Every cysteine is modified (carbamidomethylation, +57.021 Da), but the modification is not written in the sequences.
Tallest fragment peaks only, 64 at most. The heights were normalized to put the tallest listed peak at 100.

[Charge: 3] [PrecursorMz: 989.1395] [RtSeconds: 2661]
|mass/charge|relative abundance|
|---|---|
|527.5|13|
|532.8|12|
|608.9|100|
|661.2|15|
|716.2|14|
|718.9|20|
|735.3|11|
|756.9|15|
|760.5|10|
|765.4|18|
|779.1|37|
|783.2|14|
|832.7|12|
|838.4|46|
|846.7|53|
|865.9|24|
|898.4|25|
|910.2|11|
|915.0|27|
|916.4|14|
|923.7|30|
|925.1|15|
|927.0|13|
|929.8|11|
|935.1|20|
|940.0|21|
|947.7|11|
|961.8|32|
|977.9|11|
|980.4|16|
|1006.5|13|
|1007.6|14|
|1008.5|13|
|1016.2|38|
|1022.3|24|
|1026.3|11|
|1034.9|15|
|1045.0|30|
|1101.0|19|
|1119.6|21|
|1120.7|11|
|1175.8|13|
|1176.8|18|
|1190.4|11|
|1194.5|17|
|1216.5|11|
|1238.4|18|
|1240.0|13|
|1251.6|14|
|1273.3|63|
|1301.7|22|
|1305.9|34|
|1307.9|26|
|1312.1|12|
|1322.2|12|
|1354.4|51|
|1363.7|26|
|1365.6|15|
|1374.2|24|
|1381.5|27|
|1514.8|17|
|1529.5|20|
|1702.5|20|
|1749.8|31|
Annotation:
y10 1022.3
y12 +PP 1216.5
y12++ 608.9
y13 +G 1273.3
y14++ +Y 718.9
y16++ +NN 832.7
y26++ 1374.2
b12 1301.7
b14 +NN 1529.5
b14++ 765.4
b15++ +Y 846.7
b16 +G 1749.8
b17++ +P 923.7
b26++ 1381.5
b17-H2O++ 915.0
y18++ or y9 925.1
y11 or b22-H2O++ 1119.6
Peptide call: AFDLGITHFDLANNYGPPPGSAEETFGK [0.90]
PTMs: none | Molecular formula: C135H193N33O43 | Theoretical neutral mass: 2964.3930 Da | Share of listed intensity explained: 37% | Bond coverage: 8 of 27 | From protein: L-glyceraldehyde 3-phosphate reductase (C8U37_1211, A0A2T5ICM1) | Residues whose order the peaks leave open: A1-F2, D3-A12, P19-F26, G27-K28

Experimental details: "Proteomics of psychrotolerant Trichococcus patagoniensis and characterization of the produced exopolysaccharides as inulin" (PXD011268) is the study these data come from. Sample species: Trichococcus patagoniensis. Cells lysed by French press; 40 µg protein run briefly on SDS gel, Coomassie stained, reduced and carbamidomethylated, cut into 4 slices, in-gel trypsin digestion; nanoLC–LTQ-Orbitrap XL MS/MS. Sample conditions: strain: DSM 18806T; material: cells; treatment: growth at 0 °C; extract: French press lysate, in-gel tryptic digest; fraction: gel slice c. Protease: trypsin. The peptide ions were fragmented by CID. The fragment scans are low resolution (about ±0.5 m/z).